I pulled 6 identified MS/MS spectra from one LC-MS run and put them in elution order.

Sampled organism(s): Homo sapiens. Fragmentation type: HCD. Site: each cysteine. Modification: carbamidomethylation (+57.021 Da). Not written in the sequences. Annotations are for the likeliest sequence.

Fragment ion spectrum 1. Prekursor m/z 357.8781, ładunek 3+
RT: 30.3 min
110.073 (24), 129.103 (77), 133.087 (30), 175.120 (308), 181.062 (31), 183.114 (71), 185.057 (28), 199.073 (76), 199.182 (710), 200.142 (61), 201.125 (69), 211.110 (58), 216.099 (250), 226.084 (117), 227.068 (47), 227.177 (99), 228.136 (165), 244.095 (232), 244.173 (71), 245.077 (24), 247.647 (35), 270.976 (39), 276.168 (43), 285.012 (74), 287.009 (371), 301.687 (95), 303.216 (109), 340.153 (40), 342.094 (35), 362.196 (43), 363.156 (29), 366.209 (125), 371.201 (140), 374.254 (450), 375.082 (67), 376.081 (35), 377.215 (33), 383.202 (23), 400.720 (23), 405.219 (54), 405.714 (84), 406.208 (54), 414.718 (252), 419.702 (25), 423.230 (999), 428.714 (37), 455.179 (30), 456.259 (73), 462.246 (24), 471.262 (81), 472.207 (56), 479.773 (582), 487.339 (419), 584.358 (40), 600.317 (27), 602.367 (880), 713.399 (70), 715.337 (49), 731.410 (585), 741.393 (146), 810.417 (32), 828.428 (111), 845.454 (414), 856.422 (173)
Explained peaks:
ion	m/z
y7++	423.23
y5+	602.37
a2+	199.18
y6+	731.41
y8++	479.77
y3+	374.25
y4+	487.34
y7+	845.45
y1+	175.12
y7-NH3++	414.72
internal NE-CO	216.10
internal NE	244.10
internal IN	228.14
y6++	366.21
internal NE-H2O	226.08
y7-NH3+	828.43
y2+	303.22
b2+	227.18
y5++	301.69
y8-NH3++	471.26
y4++	244.17
y6-H2O+	713.40
internal AK	200.14
internal INED	472.21
internal ED-H2O	227.07
y5-H2O+	584.36
internal ED	245.08
Rank 1: IINEDIAKR
Est. probability: 99%
Elemental formula: C46H82N14O15 | Precursor error: +3.8 ppm | Bond coverage: 8 of 8

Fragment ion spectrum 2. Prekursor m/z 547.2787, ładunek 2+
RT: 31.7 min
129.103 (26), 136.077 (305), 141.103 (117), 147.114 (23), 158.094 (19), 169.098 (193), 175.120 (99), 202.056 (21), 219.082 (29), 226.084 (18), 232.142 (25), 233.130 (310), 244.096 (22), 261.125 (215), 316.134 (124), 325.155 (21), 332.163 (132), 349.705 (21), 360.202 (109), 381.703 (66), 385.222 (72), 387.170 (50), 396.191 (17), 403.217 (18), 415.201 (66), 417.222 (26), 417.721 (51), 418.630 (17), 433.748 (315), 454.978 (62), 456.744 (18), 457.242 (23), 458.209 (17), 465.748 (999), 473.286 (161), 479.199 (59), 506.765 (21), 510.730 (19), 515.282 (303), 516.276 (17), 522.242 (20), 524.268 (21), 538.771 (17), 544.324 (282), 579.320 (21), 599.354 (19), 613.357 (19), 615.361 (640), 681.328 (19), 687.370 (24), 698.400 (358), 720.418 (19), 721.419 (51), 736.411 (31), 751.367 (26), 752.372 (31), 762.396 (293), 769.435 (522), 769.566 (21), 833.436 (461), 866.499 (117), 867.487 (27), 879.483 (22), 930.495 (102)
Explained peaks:
ion	m/z
y9++	465.75
y6+	615.36
y8-CH4SO+	769.44
y8+	833.44
y7-CH4SO+	698.40
y9-CH4SO++	433.75
a2+	233.13
immonium Y	136.08
p-CH4SO++	515.28
y7+	762.40
y5+	544.32
b2+	261.13
internal PA	169.10
y4+	473.29
b3+	332.16
internal PAM[Oxidation]	316.13
internal PA-CO	141.10
y3+	360.20
y9+	930.50
y1+	175.12
y8-CH4SO++	385.22
y7++	381.70
b4-CH4SO+	415.20
b4+	479.20
internal PAM[Oxidation]A	387.17
internal AM[Oxidation]	219.08
y8++	417.22
y7-CH4SO++	349.71
y1-NH3+	158.09
internal PAM[Oxidation]AA	458.21
p-NH3++	538.77
Rank 1: YPAM[Oxidation]AAINAR
Est. probability: 99%
Elemental formula: C47H76N14O14S | Precursor error: +3.9 ppm | Bond coverage: 8 of 9

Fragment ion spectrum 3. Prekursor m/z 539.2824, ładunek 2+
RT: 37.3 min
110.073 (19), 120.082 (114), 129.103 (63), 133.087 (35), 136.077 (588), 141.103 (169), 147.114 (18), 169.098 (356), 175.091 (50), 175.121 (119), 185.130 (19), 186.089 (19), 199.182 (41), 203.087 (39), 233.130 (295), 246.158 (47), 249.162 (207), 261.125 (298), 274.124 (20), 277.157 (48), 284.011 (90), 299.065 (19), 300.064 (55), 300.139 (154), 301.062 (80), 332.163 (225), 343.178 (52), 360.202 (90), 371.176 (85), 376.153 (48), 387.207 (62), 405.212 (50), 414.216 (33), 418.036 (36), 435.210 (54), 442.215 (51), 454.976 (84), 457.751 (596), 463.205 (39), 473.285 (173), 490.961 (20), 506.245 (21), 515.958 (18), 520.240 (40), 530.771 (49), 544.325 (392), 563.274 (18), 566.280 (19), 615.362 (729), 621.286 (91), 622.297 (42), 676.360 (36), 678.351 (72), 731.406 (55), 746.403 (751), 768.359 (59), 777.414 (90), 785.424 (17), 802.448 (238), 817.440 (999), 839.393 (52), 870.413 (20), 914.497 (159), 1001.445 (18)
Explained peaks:
ion	m/z
y8+	817.44
y7+	746.40
y6+	615.36
y9++	457.75
immonium Y	136.08
y5+	544.33
internal PA	169.10
b2+	261.13
a2+	233.13
b3+	332.16
y4+	473.29
internal PA-CO	141.10
y9+	914.50
internal PAM	300.14
y1+	175.12
y3+	360.20
internal PAMA	371.18
internal MAAI	387.21
a4+	435.21
y3-NH3+	343.18
internal PAMAA	442.22
internal AM-CO	175.09
p-NH3++	530.77
y2+	246.16
b4+	463.21
internal AM	203.09
internal AMA	274.12
internal NA	186.09
internal AI	185.13
Rank 1: YPAMAAINAR
Est. probability: 99%
Elemental formula: C47H76N14O13S | Precursor error: +6.1 ppm | Bond coverage: 9 of 9

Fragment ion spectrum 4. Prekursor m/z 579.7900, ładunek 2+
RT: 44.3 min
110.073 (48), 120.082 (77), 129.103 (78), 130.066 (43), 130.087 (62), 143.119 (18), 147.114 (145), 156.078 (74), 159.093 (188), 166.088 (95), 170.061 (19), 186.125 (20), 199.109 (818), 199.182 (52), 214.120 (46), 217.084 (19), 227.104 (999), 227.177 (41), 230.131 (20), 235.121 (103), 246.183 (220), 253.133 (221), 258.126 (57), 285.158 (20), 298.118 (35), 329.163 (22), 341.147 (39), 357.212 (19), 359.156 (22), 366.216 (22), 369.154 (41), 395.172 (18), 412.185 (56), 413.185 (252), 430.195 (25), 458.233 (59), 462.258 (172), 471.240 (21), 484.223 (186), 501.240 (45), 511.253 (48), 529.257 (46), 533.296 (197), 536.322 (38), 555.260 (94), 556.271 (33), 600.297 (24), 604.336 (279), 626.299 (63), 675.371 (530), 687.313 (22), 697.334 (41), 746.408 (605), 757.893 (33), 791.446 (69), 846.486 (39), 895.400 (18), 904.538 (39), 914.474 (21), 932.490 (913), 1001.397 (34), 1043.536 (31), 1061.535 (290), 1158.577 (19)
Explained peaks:
ion	m/z
b2+	227.10
y9+	932.49
a2+	199.11
y8+	746.41
y7+	675.37
y10+	1061.54
y6+	604.34
b3+	413.19
y2+	246.18
y5+	533.30
immonium W	159.09
b4+	484.22
y4+	462.26
y1+	147.11
b5+	555.26
y1-H2O+	129.10
b6+	626.30
y1-NH3+	130.09
y9-NH3++	458.23
internal WA	258.13
internal AAA	214.12
b7+	697.33
internal AASE	359.16
internal WAA	329.16
y9-H2O+	914.47
internal AAAA	285.16
internal WA-CO	230.13
internal SE	217.08
y3-H2O+	357.21
b3-H2O+	395.17
b9-H2O+	895.40
Rank 1: PEWAAAASEVK
Est. probability: 90%
Elemental formula: C52H79N13O17 | Precursor error: -5.4 ppm | Bond coverage: 9 of 10

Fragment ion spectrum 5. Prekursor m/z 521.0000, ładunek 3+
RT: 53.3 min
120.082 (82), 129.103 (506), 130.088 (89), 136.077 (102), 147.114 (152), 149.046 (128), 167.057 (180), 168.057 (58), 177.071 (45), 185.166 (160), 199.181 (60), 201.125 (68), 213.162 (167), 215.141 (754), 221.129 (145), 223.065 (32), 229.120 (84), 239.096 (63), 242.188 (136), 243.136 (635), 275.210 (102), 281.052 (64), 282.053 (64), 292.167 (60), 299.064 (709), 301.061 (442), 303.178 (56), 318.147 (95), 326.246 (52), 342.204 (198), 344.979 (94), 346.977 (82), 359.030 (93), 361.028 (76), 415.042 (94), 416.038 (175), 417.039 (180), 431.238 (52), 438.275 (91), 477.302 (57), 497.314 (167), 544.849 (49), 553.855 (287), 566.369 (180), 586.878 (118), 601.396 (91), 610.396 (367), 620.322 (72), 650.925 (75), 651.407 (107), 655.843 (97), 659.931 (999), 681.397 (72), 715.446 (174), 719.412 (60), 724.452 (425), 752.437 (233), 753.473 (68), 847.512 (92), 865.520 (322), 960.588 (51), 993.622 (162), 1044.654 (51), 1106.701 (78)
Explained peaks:
ion	m/z
y11++	659.93
a2+	215.14
b2+	243.14
y1-H2O+	129.10
y12++	724.45
y10++	610.40
y7+	865.52
y9++	553.86
y6+	752.44
b3+	342.20
y4+	566.37
y12-H2O++	715.45
internal VL	213.16
y8++	497.31
y8+	993.62
internal VL-CO	185.17
y1+	147.11
internal LK	242.19
y2+	275.21
immonium Y	136.08
y7-H2O+	847.51
y3+	438.28
y10-H2O++	601.40
y1-NH3+	130.09
internal EV	229.12
y9+	1106.70
y11-H2O++	650.93
y5+	681.40
internal EV-CO	201.13
internal KY	292.17
internal VLL	326.25
y9-H2O++	544.85
Rank 1: LEVLLKLADKYKK
Est. probability: 99%
Elemental formula: C74H129N17O19 | Precursor error: +8.4 ppm | Bond coverage: 12 of 12

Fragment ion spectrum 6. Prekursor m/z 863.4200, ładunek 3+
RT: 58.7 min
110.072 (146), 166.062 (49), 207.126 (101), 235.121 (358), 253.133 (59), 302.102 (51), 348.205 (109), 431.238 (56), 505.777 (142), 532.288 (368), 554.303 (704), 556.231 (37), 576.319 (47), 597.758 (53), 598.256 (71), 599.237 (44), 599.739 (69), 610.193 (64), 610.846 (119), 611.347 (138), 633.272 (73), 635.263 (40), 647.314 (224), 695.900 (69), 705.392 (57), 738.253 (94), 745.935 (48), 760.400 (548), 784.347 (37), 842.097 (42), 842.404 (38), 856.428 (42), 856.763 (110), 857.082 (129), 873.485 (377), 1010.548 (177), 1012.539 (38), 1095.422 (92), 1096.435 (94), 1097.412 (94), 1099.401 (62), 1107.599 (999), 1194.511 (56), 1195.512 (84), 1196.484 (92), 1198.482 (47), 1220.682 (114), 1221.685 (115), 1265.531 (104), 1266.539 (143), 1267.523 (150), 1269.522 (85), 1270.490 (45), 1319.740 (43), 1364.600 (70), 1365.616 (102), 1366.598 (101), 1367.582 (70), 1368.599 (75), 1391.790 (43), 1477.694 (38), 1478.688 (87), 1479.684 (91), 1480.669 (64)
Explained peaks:
ion	m/z
y11+	1107.60
y11++	554.30
y8+	760.40
y9+	873.49
y6+	532.29
internal PH	235.12
y7+	647.31
y10+	1010.55
immonium H	110.07
y10++	505.78
y12++ M+1	611.35
y12++	610.85
y12+ M+1	1221.69
y12+	1220.68
internal LPH	348.21
internal PH-CO	207.13
b11+	1368.60
y14++	695.90
y5+	431.24
internal PHILD	576.32
y13+	1319.74
Rank 1: [Carbamyl]-CEEHQLCVVAVLPHILDTGAAGR
Est. probability: 90%
Elemental formula: C109H178N34O35S2 | Precursor error: -9.8 ppm | Bond coverage: 10 of 22